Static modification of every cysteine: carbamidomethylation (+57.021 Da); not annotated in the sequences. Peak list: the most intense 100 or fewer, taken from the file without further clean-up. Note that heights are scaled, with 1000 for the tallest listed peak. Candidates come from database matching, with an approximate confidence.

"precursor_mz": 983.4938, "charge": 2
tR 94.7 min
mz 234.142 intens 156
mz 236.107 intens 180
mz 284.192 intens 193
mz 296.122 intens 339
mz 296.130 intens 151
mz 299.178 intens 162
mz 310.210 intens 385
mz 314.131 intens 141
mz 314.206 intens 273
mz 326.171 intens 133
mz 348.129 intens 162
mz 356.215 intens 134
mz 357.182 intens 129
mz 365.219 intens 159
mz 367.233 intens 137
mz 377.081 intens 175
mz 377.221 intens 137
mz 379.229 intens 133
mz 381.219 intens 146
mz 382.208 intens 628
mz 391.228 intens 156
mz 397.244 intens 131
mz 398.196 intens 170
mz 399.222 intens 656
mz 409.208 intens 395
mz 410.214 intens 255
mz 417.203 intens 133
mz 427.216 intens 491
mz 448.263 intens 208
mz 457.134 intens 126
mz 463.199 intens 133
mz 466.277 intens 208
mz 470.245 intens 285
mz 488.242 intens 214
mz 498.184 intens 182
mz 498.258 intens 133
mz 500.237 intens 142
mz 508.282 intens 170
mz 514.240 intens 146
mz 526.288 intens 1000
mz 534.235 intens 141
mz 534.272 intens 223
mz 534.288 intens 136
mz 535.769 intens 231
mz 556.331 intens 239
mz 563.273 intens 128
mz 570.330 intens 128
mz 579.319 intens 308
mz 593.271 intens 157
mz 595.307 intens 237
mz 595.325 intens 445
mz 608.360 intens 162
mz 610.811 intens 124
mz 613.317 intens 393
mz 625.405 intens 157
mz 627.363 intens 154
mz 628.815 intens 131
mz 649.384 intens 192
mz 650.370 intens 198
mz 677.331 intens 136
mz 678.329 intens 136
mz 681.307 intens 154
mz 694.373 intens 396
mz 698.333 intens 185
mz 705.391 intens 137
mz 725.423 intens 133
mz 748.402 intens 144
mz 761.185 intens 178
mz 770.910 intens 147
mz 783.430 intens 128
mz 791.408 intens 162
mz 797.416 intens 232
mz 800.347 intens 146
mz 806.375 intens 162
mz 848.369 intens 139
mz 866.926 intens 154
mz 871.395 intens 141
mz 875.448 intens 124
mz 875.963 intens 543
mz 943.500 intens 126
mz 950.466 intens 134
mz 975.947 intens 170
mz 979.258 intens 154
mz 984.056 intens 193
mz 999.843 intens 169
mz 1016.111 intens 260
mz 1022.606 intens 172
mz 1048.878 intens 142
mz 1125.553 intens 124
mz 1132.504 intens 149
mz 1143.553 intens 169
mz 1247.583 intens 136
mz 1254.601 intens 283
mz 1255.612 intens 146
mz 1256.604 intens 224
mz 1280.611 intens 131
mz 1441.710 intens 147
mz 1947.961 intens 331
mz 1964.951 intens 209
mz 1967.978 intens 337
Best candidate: ESPIVSVETNFDSLGFPK
Certainty: confident
Mods: none
Molecular formula: C89H136N20O30
Explained intensity: 30%
Cleavages seen: 9 of 17
Residues whose order the peaks leave open: E1-S2, T9-L14, F16-K18
Peak labels: 296.122 is b3-H2O; 310.210 is internal PIV; 314.131 is b3; 391.228 is y3; 397.244 is internal SPIV; 399.222 is a4; 409.208 is b4-H2O; 427.216 is b4; 448.263 is y4; 508.282 is b5-H2O; 526.288 is b5; 563.273 is y10++; 595.307 is b6-H2O; 613.317 is b6; 677.331 is y12++; 694.373 is b7-H2O; 866.926 is y16-NH3++; 875.448 is y16++; 1125.553 is y10; 1254.601 is y11; 1255.612 is y11 isotope

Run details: Taxonomy: Schizosaccharomyces pombe 927. The sample: material: mitochondria; extract: anti-cMyc immunoprecipitate. Digest: trypsin. The instrument used was timsTOF Pro.